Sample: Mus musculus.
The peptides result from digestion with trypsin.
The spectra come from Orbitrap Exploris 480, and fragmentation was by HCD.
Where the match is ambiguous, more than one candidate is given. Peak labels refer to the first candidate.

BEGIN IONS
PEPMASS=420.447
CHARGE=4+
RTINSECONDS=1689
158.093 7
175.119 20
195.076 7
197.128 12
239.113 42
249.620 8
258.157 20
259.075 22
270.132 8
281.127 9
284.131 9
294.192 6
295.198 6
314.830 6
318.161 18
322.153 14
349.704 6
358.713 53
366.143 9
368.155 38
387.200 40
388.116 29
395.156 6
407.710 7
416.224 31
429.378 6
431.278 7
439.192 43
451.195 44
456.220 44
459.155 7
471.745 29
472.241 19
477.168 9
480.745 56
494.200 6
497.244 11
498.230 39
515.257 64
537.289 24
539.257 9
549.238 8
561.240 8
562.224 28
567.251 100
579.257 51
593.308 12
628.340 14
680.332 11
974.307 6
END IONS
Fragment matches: y1-NH3 (158.093) | y1 (175.119) | b2-H2O (259.075) | y4++ (294.192) | y5-H2O++ (349.704) | y5++ (358.713) | b3-H2O (388.116) | y6-NH3++ (407.710) | y6++ (416.224) | y3 (431.278) | b4-H2O (459.155) | y7-H2O++ (471.745) | y7-NH3++ (472.241) | b4 (477.168) | y7++ (480.745) | y8++ (537.289) | y9-NH3++ (593.308)
Proposed peptide: EM[+15.9949]EAELEDERKQR, 0.99
PTMs: oxidation on M2; Molecular formula: C66H111N21O28S; Cleavages seen: 8 of 12; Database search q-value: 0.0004